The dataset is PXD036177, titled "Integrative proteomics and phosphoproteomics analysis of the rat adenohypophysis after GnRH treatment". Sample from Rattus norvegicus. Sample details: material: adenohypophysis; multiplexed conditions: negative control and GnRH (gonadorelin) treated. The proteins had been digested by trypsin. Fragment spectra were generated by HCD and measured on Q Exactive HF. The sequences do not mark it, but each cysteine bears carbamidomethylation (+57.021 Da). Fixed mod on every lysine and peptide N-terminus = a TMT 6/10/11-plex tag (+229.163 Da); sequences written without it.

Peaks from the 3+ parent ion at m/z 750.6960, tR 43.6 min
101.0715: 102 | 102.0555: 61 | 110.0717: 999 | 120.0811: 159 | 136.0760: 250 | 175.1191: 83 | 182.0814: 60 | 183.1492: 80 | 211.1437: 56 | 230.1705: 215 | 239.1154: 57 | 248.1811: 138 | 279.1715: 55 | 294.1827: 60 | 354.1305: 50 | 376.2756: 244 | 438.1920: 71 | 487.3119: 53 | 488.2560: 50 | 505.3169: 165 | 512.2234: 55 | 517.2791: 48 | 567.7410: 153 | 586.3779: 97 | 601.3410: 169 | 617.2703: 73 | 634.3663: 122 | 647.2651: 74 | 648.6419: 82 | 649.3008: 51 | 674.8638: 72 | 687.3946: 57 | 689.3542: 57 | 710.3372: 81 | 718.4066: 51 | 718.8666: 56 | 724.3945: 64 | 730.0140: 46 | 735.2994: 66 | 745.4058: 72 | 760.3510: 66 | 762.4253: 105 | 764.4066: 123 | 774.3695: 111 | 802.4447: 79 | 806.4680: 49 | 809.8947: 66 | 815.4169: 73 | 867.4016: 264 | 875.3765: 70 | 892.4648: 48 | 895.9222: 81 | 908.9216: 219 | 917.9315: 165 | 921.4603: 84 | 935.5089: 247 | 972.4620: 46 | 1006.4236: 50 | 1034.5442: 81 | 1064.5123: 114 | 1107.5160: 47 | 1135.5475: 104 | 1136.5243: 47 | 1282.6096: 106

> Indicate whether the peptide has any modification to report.
No modification to report.

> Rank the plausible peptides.
EELYQGDAFHQADTHIF - almost certain

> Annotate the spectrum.
279.1715 [y2] | 517.2791 [y4] | 488.2560 [b2] | 601.3410 [b3] | 764.4066 [b4] | 892.4648 [b5] | 1064.5123 [b7] | 1135.5475 [b8] | 1282.6096 [b9] | 710.3372 [b10²⁺] | 774.3695 [b11²⁺] | 809.8947 [b12²⁺] | 867.4016 [b13²⁺] | 917.9315 [b14²⁺] | 908.9216 [b14-H2O²⁺] | 239.1154 [int(TH)] | 101.0715 [imm. Q] | 102.0555 [imm. E] | 110.0717 [imm. H] | 120.0811 [imm. F] | 136.0760 [imm. Y] | 230.1705 [cleaved tag]

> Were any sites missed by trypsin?
The peptide contains none.

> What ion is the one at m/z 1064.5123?
m/z 1064.5123: b7, the first 7 residues (EELYQGD), charge 1+.

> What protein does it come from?
Glucose-6-phosphate 1-dehydrogenase (G6pdx, P05370), residues 18 to 34.